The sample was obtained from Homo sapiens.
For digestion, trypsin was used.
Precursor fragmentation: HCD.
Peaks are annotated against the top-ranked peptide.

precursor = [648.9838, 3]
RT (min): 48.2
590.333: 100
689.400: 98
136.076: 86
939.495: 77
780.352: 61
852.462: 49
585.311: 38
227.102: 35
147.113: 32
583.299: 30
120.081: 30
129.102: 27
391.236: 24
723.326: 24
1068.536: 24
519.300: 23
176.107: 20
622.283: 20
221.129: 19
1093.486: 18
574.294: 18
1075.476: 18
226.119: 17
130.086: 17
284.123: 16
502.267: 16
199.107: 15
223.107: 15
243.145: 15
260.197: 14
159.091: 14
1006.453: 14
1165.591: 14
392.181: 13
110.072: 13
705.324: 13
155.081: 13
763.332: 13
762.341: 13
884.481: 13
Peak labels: 590.33 (y5) | 689.40 (y6) | 136.08 (immonium Y) | 939.50 (y8) | 780.35 (b7) | 852.46 (y7) | 227.10 (int PE) | 147.11 (y1) | 583.30 (y10(2+)) | 129.10 (y1-H2O) | 391.24 (y3) | 723.33 (b6) | 1068.54 (y9) | 519.30 (y4) | 622.28 (b5) | 1093.49 (b10) | 574.29 (y10-H2O(2+)) | 1075.48 (b10-H2O) | 226.12 (b2-NH3) | 130.09 (y1-NH3) | 284.12 (int GPE) | 502.27 (y4-NH3) | 199.11 (int PE-CO) | 243.15 (b2) | 260.20 (y2) | 1006.45 (b9) | 1165.59 (y10) | 705.32 (b6-H2O) | 155.08 (int GP) | 763.33 (b7-NH3) | 762.34 (b7-H2O)
Putative IDs:
- NKTDYTGPESYVAQMIK, probability 99%
PTMs: none | Error: -0.2 ppm | Bond coverage: 13 of 16 | Species: Homo sapiens | Order not shown by the fragments: N1-K2, T3-Y5